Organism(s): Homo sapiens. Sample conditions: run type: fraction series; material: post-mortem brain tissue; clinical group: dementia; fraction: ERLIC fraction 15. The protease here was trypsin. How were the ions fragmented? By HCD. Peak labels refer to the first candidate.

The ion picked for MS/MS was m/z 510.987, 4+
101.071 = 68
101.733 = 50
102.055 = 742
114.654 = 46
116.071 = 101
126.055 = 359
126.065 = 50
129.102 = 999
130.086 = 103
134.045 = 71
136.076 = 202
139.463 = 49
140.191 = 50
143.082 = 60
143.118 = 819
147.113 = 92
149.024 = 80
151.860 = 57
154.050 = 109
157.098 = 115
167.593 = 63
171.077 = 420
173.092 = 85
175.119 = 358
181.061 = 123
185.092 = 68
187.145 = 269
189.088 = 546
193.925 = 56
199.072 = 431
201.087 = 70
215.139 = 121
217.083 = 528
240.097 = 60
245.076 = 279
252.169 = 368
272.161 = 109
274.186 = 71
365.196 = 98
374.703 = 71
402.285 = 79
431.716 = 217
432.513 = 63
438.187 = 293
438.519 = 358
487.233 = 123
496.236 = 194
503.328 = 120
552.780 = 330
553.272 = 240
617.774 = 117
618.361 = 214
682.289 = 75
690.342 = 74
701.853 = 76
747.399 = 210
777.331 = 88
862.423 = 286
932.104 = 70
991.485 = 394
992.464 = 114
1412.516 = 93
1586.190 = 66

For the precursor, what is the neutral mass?
The expression (m/z − 1.00728) × 4 evaluates to 2039.919 Da.

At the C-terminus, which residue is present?
Arginine (R)

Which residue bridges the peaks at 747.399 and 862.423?
Gap 115.024: aspartate (D), residue mass 115.027.

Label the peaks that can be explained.
175.119 is y1 +R, 274.186 is y2 +V, 402.285 is y3 +K, 503.328 is y4 +T, 252.169 is y4²⁺, 618.361 is y5 +D, 747.399 is y6 +E, 862.423 is y7 +D, 431.716 is y7²⁺, 991.485 is y8 +E, 496.236 is y8²⁺, 552.780 is y9²⁺ +I, 217.083 is b2 +ES, 365.196 is y6-H2O²⁺, 487.233 is y8-H2O²⁺, 701.853 is y12-H2O²⁺, 199.072 is b2-H2O, 102.055 is a1, 189.088 is a2, 187.145 is int TI-CO, 215.139 is int TI, 245.076 is int ED

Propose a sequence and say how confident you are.
ESSESTNTTIEDEDTKVR
Probability: 0.99

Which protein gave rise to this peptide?
Calcium/calmodulin-dependent protein kinase type II subunit alpha (CAMK2A, Q9UQM7), residues 329 to 346.

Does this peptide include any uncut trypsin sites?
missed=1; after K16.

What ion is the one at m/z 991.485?
What appears at m/z 991.485 is y8, namely the last 8 residues (EDEDTKVR), charge 1+.